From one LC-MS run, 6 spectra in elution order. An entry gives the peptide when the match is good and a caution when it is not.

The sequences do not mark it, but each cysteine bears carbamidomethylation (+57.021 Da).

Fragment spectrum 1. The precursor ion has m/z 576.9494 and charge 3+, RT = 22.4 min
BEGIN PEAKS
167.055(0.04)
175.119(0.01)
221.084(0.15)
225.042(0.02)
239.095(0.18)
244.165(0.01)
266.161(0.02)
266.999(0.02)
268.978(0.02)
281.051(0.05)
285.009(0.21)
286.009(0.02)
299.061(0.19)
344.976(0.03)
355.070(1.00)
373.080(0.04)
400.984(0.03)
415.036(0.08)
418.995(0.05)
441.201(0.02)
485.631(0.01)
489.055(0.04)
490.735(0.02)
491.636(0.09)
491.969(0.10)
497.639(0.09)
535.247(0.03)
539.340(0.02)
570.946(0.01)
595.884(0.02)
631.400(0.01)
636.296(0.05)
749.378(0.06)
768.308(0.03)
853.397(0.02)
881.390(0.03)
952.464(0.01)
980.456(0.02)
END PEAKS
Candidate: YRCSSNLVLTGSSER (90%)
Calculated mass: 1727.8261 Da
Identified fragments: y7 749.378; y6 636.296; b7 881.390; b6 768.308; y5 535.247; b8 980.456; b7++ 441.201; b8++ 490.735; a7 853.397; y1 175.119; parent-H2O+++ 570.946; a8 952.464

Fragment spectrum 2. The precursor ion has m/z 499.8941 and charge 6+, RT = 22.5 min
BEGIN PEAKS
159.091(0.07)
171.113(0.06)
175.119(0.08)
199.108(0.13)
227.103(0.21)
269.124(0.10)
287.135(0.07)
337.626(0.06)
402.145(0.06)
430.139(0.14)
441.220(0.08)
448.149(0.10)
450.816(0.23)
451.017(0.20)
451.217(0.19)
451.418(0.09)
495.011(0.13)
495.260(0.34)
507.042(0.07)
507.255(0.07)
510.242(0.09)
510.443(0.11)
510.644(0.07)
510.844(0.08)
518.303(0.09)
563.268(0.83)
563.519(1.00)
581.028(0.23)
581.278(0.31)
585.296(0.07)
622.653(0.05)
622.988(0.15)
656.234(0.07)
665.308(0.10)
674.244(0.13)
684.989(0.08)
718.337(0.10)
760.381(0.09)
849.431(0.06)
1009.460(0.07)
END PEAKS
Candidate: EGTCPEAPTDECKPVKWCALSHHER (90%)
Calculated mass: 2993.3218 Da
Identified fragments: b4-H2O 430.139; b6 674.244; y5 665.308; b4 448.149; y17+++ 718.337; y12++ 760.381; y3 441.220; y1 175.119; b6-H2O 656.234; y2-NH3 287.135; Imm-W 159.091; y12+++ 507.255; y8 1009.460; y7 849.431

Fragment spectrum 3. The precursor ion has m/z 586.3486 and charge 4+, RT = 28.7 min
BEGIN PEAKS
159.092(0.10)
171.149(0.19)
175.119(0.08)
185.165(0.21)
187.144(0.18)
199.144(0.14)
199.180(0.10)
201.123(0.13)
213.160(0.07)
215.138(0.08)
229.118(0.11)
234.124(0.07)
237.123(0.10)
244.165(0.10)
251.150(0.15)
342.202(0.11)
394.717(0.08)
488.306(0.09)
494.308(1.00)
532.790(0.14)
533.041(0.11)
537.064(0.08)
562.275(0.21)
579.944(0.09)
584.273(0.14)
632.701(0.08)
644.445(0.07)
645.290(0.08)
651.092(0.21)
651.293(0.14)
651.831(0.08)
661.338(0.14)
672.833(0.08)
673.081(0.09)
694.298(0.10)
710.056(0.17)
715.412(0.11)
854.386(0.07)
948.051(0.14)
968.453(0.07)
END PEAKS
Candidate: VVLHPNYHQVDIGLIKLKQK (60%)
Identified fragments: a2 171.149; b2 199.144; y18+++ 715.412; b11++ 651.831; y5 644.445

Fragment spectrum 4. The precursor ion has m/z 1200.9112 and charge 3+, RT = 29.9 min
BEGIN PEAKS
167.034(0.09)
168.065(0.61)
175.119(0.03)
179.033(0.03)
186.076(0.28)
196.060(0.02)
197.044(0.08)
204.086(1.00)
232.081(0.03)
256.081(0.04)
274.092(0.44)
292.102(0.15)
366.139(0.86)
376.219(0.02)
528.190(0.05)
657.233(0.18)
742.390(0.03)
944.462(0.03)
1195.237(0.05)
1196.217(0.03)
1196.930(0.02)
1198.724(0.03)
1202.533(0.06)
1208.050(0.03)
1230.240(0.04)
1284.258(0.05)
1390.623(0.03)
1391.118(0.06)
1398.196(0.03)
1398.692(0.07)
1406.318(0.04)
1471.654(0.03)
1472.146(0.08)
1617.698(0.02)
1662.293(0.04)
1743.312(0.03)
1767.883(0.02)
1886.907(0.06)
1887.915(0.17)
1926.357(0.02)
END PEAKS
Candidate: LTVDKSRWQQGNVFSCSVMHEALHNHYTQK (60%)
Identified fragments: parent-NH3+++ 1195.237; y3 376.219

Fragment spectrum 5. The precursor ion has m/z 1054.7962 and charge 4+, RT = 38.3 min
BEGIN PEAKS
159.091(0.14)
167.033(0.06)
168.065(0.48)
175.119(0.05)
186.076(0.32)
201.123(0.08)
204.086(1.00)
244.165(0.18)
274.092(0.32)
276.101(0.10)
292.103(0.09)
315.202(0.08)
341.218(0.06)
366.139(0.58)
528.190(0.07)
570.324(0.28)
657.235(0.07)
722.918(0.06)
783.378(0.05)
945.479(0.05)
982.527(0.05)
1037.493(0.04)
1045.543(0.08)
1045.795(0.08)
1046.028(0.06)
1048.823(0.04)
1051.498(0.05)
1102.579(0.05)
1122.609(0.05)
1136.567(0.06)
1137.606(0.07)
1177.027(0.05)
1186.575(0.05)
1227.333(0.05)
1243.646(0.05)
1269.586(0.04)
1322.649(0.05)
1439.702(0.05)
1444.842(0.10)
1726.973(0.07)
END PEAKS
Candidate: SSQSVLYSSNNKNYLAWYQQKPGQPPKLLIYWASTR (60%)
Identified fragments: Imm-W 159.091; y12 1444.842; y19++ 1137.606; y15 1726.973; y12++ 722.918; b23++ 1322.649; y1 175.119; y9 1122.609; y6 783.378

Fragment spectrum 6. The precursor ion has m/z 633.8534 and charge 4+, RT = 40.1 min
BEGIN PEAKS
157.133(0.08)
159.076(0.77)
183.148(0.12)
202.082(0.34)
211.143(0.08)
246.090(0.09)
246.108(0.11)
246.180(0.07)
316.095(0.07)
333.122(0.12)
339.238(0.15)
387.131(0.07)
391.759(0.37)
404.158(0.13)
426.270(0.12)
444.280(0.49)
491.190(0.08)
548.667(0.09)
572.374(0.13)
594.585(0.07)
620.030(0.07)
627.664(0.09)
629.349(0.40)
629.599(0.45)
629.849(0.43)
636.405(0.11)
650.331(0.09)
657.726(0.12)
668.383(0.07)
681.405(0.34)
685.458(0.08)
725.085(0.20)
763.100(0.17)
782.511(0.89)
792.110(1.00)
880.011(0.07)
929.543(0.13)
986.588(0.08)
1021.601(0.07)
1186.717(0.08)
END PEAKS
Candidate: SASNMAIVDVKMVSGFIPLKPTVK (99%)
Calculated mass: 2531.3855 Da
Identified fragments: y22+++ 792.110; y7 782.511; b2 159.076; y4 444.280; parent-NH3++++ 629.599; parent-NH3++++ isotope 629.849; parent-H2O++++ 629.349; y7++ 391.759; y19+++ 681.405; int. SN 202.082; y20+++ 725.085; y21+++ 763.100; int. PLK 339.238; y5 572.374; int. ASNM 404.158; y17++ 929.543; int. IP-CO 183.148; int. SNM 333.122; y18+++ 657.726; y4-H2O 426.270; b3 246.108; int. PLKPTV 636.405; y15+++ 548.667; int. NM 246.090; int. IP 211.143; y11 1186.717; b5 491.190; y6 685.458; y2 246.180; y19++ 1021.601; y16++ 880.011; y17+++ 620.030

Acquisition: The digesting enzyme was trypsin. Tandem mass spectra were obtained by HCD.